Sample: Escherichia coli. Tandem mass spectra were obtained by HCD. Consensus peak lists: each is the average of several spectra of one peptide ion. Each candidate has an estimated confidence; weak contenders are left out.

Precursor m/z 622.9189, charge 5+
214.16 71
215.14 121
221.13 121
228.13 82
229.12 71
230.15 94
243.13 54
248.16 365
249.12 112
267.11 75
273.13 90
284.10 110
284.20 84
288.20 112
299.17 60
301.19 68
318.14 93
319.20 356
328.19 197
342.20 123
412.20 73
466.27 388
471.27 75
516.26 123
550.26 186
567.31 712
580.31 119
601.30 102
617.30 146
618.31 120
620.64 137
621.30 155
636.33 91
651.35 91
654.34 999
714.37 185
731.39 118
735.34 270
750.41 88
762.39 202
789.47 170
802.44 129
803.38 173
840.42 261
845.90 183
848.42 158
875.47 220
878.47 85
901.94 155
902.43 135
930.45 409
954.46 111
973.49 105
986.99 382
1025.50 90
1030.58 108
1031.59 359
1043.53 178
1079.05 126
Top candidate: GLITEHVQHTGSQRGEEILANWSTFATK [0.99]
Elemental formula: C136H212N40O44
Theoretical neutral mass: 3109.5581 Da
Matched intensity: 56%
Stretches of unproven order: G1-I3, T4-H6, H9-E17, T27-K28
Peak annotations: 248.16 [y2] | 319.20 [y3] | 466.27 [y4] | 567.31 [y5] | 654.34 [y6] | 840.42 [y7] | 954.46 [y8] | 1025.50 [y9] | 284.20 [b3] | 651.35 [b6] | 750.41 [b7] | 878.47 [b8] | 930.45 [b17^2] | 620.64 [b17^3] | 986.99 [b18^2] | 1043.53 [b19^2] | 1079.05 [b20^2] | 230.15 [y2-18] | 301.19 [y3-18] | 636.33 [y6-18] | 412.20 [y7-17^2] | 215.14 [int. IT] | 221.13 [int. TF-28] | 228.13 [int. VQ] | 243.13 [int. EI] | 249.12 [int. TF] | 267.11 [int. EH] | 299.17 [int. LAN]